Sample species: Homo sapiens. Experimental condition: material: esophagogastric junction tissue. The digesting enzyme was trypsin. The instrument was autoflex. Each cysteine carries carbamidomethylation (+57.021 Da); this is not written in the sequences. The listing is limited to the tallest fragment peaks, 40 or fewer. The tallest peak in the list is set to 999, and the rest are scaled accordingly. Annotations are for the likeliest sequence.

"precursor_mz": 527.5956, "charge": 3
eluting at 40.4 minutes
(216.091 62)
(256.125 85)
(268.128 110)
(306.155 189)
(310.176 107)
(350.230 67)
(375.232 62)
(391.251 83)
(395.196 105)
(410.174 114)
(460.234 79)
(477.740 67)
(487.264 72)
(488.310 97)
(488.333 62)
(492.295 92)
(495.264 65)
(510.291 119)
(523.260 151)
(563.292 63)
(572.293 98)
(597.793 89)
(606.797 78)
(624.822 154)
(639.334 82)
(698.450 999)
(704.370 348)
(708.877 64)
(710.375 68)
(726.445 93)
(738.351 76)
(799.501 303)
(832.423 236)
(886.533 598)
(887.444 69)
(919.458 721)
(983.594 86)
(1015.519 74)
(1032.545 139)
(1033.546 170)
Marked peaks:
y2 310.176
y4 510.291
y6 704.370
y7 832.423
y8 919.458
y8 2+ 460.234
y9 1032.545
y9-NH3 1015.519
y10-NH3 2+ 572.293
a2 306.155
int SQGH 410.174
y9 isotope 1033.546
Candidate sequences:
1) FWSQISQGHLSYK (0.99)
Elemental formula: C74H105N19O20
Calculated monoisotopic mass: 1579.7783 Da
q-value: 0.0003
Taxon: Homo sapiens
Measured neutral mass: 1579.765 Da
Stretches of unproven order: F1-Q4, G8-H9, L10-S11, Y12-K13
Likely co-fragmented peptide: APSTPLLTVR (2+, m/z 527.81): y3 375.232, y6 698.450, y7 799.501, y8 886.533